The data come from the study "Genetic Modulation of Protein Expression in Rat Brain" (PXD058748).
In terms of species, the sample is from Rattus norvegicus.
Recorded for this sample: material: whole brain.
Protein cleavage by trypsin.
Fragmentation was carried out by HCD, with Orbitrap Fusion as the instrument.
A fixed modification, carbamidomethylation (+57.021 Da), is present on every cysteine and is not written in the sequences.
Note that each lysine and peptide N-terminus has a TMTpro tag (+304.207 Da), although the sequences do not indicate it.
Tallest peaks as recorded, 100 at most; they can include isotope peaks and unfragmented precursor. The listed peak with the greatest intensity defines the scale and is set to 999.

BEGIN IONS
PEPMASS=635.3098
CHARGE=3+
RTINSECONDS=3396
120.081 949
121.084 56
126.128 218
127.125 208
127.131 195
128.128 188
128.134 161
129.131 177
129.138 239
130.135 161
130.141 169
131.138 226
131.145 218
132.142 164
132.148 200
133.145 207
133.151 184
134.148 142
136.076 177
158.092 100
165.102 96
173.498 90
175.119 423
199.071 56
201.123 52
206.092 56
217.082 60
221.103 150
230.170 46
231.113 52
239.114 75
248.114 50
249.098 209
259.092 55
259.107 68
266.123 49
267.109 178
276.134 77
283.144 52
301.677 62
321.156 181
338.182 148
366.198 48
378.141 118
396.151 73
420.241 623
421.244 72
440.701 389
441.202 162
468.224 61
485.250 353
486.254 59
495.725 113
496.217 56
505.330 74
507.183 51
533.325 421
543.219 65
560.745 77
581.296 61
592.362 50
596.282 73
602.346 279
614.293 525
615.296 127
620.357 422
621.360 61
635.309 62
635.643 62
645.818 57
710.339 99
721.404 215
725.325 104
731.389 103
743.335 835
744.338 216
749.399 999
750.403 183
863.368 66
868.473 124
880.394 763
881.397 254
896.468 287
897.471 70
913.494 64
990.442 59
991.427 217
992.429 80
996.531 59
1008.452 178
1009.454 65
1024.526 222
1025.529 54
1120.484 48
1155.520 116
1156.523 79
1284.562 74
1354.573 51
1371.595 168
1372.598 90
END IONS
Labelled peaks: 175.12 = y1, 338.18 = y2, 485.25 = y3, 614.29 = y4, 743.34 = y5, 880.39 = y6, 440.70 = y6(2+), 1008.45 = y7, 1155.52 = y8, 1284.56 = y9, 1371.60 = y10, 420.24 = b1, 533.33 = b2, 620.36 = b3, 749.40 = b4, 896.47 = b5, 1024.53 = b6, 581.30 = b7(2+), 645.82 = b8(2+), 710.34 = b9(2+), 158.09 = y1-NH3, 321.16 = y2-NH3, 468.22 = y3-NH3, 596.28 = y4-H2O, 725.33 = y5-H2O, 863.37 = y6-NH3, 990.44 = y7-H2O, 991.43 = y7-NH3, 495.73 = y7-H2O(2+), 496.22 = y7-NH3(2+), 1354.57 = y10-NH3, 602.35 = b3-H2O, 731.39 = b4-H2O, 505.33 = a2, 592.36 = a3, 721.40 = a4, 868.47 = a5, 996.53 = a6, 635.31 = precursor(3+), 199.07 = int. SE-H2O, 201.12 = int. IS, 217.08 = int. SE, 239.11 = int. HE-CO, 249.10 = int. HE-H2O, 259.09 = int. EE, 266.12 = int. QH, 267.11 = int. HE, 276.13 = int. FQ, 378.14 = int. HEE-H2O, 396.15 = int. HEE, 543.22 = int. HEEF, 120.08 = imm F, 136.08 = imm Y, 126.13 = reporter, 127.13 = reporter, 127.13 = reporter, 128.13 = reporter, 128.13 = reporter, 129.13 = reporter, 129.14 = reporter, 130.14 = reporter, 130.14 = reporter, 131.14 = reporter, 131.15 = reporter, 132.14 = reporter, 132.15 = reporter, 133.15 = reporter, 133.15 = reporter, 134.15 = reporter, 121.08 = imm F isotope, 421.24 = b1 isotope, 441.20 = y6(2+) isotope, 486.25 = y3 isotope, 615.30 = y4 isotope, 621.36 = b3 isotope, 635.64 = precursor(3+) isotope, 744.34 = y5 isotope, 750.40 = b4 isotope, 881.40 = y6 isotope, 897.47 = b5 isotope, 992.43 = y7-NH3 isotope, 1009.45 = y7 isotope, 1025.53 = b6 isotope, 1156.52 = y8 isotope, 1372.60 = y10 isotope
Candidate: DISEFQHEEFYR
Est. probability: 99%
Modified residues: only the fixed ones
Calculated monoisotopic mass: 1902.9073 Da
Precursor mass error: +0.2 ppm
Intensity explained: 94%
Bond coverage: 11 of 11
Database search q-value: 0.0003
Source protein: Heat shock protein 75 kDa, mitochondrial (Trap1, Q5XHZ0)
Position in protein: 307-318
Taxon: Rattus norvegicus
Observed mass: 1902.908 Da
Order not shown by the fragments: none